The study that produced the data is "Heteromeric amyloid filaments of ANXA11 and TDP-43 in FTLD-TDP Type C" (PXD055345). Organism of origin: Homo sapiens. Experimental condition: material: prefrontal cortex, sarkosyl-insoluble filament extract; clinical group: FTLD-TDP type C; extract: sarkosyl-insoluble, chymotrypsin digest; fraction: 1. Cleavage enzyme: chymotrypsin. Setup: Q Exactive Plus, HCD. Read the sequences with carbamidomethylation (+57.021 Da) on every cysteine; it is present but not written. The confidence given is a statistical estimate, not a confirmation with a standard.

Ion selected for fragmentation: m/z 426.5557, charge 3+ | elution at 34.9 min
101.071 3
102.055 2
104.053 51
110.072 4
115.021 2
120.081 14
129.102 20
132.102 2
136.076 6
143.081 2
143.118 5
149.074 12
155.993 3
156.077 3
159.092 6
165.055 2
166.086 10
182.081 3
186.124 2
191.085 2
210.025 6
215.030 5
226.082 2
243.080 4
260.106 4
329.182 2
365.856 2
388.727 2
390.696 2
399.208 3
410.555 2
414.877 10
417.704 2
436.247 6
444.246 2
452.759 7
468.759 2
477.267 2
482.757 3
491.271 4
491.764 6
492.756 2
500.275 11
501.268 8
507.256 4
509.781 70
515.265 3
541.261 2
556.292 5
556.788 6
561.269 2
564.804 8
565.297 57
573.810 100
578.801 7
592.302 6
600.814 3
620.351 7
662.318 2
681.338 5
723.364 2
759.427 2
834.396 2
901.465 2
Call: MQNQRGGRALF (near certain)
Precursor mass error: -0.5 ppm
Intensity explained: 64%
Cleavages seen: 6 of 10
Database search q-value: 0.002
Measured neutral mass: 1276.645 Da
Specificity: one end was not made by the enzyme
Marked peaks:
166.086,y1
620.351,y6
388.727,y7^2
452.759,y8^2
509.781,y9^2
573.810,y10^2
260.106,b2
556.788,b10^2
759.427,y7-NH3
444.246,y8-NH3^2
501.268,y9-NH3^2
565.297,y10-NH3^2
243.080,b2-NH3
399.208,internal NQR
101.071,Q immonium
104.053,M immonium
120.081,F immonium